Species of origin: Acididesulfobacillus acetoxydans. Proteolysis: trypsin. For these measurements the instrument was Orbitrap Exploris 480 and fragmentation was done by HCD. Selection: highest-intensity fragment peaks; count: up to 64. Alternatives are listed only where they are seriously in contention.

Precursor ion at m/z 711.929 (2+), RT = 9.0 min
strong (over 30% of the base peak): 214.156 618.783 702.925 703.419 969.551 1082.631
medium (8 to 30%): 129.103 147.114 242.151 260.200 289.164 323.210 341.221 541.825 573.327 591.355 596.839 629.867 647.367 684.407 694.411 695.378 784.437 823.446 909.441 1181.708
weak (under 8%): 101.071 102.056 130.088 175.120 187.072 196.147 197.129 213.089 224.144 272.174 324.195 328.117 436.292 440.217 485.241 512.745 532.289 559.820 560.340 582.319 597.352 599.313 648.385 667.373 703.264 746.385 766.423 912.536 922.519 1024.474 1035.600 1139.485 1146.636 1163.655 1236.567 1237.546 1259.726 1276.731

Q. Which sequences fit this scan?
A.
  QIVIGKHSGTAAIK	0.99

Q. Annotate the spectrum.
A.
703.419: precursor-NH3^2
702.925: precursor-H2O^2
969.551: y10
214.156: a2
1082.631: y11
784.437: y8
242.151: b2
1181.708: y12
591.355: y12^2
573.327: b12-H2O^2
341.221: b3
129.103: y1-H2O
147.114: y1
541.825: y11^2
260.200: y2
647.367: y7
323.210: b3-H2O
629.867: b13-H2O^2
324.195: y7^2
1163.655: b12
224.144: b2-H2O
130.088: y1-NH3
766.423: y8-H2O
1146.636: b12-NH3
912.536: y9
582.319: b12^2
1259.726: b13-NH3
560.340: y6
1276.731: b13
101.071: a1
436.292: b4-H2O

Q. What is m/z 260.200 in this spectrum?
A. Peak at m/z 260.200, assigned y2: the last 2 residues (IK), charge 1+.

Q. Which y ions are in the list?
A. y1, y2, y6, y7, y8, y9, y10, y11 and y12.

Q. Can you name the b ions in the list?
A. b2, b3, b12 and b13.